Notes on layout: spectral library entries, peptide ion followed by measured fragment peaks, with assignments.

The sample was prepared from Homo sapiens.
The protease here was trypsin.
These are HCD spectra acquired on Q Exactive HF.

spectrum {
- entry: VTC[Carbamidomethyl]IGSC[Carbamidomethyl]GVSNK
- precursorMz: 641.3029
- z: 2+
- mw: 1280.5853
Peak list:
128.107 260
129.102 496 <y1-H2O>
130.086 179 <y1-NH3>
133.043 859 <immonium C(cam)>
136.075 217
147.112 248 <y1>
161.038 93
173.128 338 <a2>
183.113 129 <b2-H2O>
193.108 319
200.139 90
201.123 269 <b2>
211.071 126
226.119 89
227.139 372
229.082 113
244.165 85
246.127 748 <int C[Carbamidomethyl]I-CO>
252.134 360
261.155 241 <y2>
262.086 298 <int TC[Carbamidomethyl]>
267.109 86
270.144 98
274.122 85 <int C[Carbamidomethyl]I>
291.062 259
313.150 102
317.127 112 <int C[Carbamidomethyl]GV>
343.142 518 <b3-H2O>
348.187 548 <y3>
362.112 96 <int GSC[Carbamidomethyl]G>
433.186 87
461.181 112
504.276 162 <y5>
664.305 163 <y6>
719.372 91
751.338 188 <y7>
791.347 97
808.360 999 <y8>
921.443 296 <y9>
1081.473 149 <y10>
}
Chance of being right: 0.99

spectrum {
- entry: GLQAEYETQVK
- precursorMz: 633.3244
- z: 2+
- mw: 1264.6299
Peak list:
129.102 524 <y1-H2O>
130.086 342 <y1-NH3>
136.075 465 <immonium Y>
143.117 999 <a2>
147.112 493 <y1>
155.081 185
157.133 268
159.076 126
171.112 329 <b2>
172.107 120
175.118 391
185.128 196
187.071 116
187.144 146
199.107 116
199.180 330
213.086 130
225.098 158
227.102 260
230.113 199 <int TQ>
240.134 309
241.154 133
244.165 249
246.181 164 <y2>
247.109 149
258.144 198
260.196 115
293.112 246 <int EY>
299.171 202 <b3>
372.166 144
475.286 412 <y4>
504.206 116
604.329 204 <y5>
669.304 127
767.392 259 <y6>
782.383 157
895.470 198
896.437 182 <y7>
967.468 188 <y8>
1028.568 157
}
Chance of being right: 0.99